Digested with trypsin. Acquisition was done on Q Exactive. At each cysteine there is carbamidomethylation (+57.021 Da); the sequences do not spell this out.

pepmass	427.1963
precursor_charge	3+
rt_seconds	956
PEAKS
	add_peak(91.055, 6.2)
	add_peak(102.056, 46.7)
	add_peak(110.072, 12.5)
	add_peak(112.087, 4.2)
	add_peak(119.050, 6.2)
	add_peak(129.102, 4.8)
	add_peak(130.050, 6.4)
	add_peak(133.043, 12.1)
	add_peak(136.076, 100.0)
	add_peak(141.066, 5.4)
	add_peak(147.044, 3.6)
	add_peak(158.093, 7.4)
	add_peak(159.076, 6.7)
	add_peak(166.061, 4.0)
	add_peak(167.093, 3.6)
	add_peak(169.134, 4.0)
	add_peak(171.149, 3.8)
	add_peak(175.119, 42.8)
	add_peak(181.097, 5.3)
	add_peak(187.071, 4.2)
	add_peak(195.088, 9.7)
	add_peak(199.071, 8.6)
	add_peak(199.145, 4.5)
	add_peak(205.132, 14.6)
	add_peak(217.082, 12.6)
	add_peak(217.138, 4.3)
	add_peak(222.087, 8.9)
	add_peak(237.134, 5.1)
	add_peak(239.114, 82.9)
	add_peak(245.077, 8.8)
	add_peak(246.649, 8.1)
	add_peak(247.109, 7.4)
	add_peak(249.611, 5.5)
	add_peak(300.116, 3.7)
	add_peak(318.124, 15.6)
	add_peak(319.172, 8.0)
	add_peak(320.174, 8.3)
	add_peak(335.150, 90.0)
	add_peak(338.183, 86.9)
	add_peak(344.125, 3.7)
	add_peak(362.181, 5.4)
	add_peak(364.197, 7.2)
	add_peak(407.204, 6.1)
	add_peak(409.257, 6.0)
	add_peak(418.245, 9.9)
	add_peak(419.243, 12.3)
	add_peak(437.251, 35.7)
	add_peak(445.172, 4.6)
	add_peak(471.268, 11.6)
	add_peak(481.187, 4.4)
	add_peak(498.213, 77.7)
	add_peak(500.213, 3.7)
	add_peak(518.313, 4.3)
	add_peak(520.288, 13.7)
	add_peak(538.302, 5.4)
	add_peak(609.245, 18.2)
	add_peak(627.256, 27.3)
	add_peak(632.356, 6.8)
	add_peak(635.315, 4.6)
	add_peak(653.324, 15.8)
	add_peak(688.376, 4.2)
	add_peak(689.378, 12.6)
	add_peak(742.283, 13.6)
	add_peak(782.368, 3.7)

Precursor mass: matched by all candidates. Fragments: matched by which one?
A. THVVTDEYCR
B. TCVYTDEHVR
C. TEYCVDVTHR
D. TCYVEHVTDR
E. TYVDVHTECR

The answer is THVVTDEYCR, option A. Looking at matched b and y ions, we get 12 for A, 1 for B, 1 for C, 1 for D and 2 for E.

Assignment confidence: almost certain, 99%
Annotated peaks: 102.056 Imm-E; 110.072 Imm-H; 112.087 Imm-R-NH3; 133.043 Imm-C(cam); 136.076 Imm-Y; 158.093 y1-NH3; 171.149 internal VV-CO; 175.119 y1; 199.071 internal TD-H2O; 199.145 internal VV; 217.082 internal TD; 237.134 internal HV; 239.114 b2; 245.077 internal DE; 249.611 y3²⁺; 318.124 y2-NH3; 320.174 b3-H2O; 335.150 y2; 338.183 b3; 409.257 a4; 419.243 b4-H2O; 437.251 b4; 481.187 y3-NH3; 498.213 y3; 520.288 b5-H2O; 538.302 b5; 609.245 y4-H2O; 627.256 y4; 635.315 b6-H2O; 653.324 b6; 742.283 y5; 782.368 b7